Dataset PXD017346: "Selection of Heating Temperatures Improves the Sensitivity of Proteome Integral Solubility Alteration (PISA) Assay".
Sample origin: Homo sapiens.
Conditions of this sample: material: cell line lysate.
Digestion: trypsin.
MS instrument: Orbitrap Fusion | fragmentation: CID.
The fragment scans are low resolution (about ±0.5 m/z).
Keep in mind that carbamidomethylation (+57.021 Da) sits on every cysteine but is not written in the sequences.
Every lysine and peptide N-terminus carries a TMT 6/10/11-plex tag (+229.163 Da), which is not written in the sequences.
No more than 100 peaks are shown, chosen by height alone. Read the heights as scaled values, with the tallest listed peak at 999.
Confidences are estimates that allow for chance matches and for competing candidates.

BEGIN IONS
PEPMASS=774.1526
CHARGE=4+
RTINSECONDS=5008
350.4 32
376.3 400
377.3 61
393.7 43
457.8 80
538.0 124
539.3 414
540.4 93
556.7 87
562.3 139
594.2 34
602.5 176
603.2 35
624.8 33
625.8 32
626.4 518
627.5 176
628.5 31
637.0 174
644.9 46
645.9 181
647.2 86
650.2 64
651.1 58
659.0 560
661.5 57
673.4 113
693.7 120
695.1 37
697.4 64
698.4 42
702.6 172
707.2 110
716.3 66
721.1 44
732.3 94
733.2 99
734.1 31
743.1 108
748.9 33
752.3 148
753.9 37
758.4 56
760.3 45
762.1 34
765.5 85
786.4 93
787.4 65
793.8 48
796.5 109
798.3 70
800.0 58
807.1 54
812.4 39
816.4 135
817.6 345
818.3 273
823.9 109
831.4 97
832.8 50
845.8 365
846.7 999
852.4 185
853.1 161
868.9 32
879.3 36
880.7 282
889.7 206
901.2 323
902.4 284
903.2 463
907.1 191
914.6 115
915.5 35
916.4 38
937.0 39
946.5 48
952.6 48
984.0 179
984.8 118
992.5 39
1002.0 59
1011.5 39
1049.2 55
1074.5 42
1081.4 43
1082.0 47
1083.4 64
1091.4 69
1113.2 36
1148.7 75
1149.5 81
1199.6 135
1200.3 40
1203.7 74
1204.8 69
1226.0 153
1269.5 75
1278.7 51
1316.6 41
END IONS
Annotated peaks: 659.0 (b9++) | 626.4 (y3) | 539.3 (y2) | 376.3 (y1) | 845.8 (b12++) | 880.7 (y13-H2O++) | 889.7 (y13++) | 852.4 (y6-NH3) | 645.9 (y9++) | 984.0 (b14++) | 627.5 (y3 isotope) | 702.6 (y10++) | 752.3 (y11++) | 1199.6 (b18++) | 914.6 (b6) | 673.4 (b4) | 796.5 (b11++) | 743.1 (y11-H2O++) | 786.4 (b5) | 540.4 (y2 isotope) | 1203.7 (b8) | 1204.8 (b8 isotope) | 697.4 (y4) | 377.3 (y1 isotope) | 1074.5 (b7) | 915.5 (b6 isotope)
Best candidate: LTDNIQCEIFQVLYEEATASYK (firm, 99%)
Elemental formula: C133[13C]8H219N29[15N]2O44S; Precursor error: +1.0 ppm; Matched intensity: 40%; Bond coverage: 14 of 21; Precursor neutral mass: 3092.581 Da